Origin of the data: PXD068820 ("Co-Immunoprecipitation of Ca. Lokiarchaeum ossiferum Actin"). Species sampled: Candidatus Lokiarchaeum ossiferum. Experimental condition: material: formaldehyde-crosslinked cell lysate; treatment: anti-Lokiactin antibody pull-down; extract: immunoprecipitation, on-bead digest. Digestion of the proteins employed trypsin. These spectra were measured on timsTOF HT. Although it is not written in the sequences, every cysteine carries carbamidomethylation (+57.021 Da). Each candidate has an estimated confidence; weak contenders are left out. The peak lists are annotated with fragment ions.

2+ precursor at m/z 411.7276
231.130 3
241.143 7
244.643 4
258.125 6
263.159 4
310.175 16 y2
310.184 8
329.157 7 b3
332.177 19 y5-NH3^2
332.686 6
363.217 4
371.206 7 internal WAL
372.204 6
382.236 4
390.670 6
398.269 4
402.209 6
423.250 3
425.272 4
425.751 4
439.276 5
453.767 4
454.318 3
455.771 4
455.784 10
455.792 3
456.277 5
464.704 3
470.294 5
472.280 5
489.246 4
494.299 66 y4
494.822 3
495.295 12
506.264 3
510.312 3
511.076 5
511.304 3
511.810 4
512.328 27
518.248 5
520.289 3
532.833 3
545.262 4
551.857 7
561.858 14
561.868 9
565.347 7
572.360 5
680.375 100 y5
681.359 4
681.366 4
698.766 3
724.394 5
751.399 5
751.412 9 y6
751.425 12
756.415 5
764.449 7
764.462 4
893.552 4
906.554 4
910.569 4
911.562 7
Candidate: AAWALYK (high, 95%)
Molecular formula: C41H59N9O9 | Calculated monoisotopic mass: 821.4436 Da | Protein: TIR domain-containing protein (NEF87_000500, A0ABY6HL17) | Position in protein: 298-304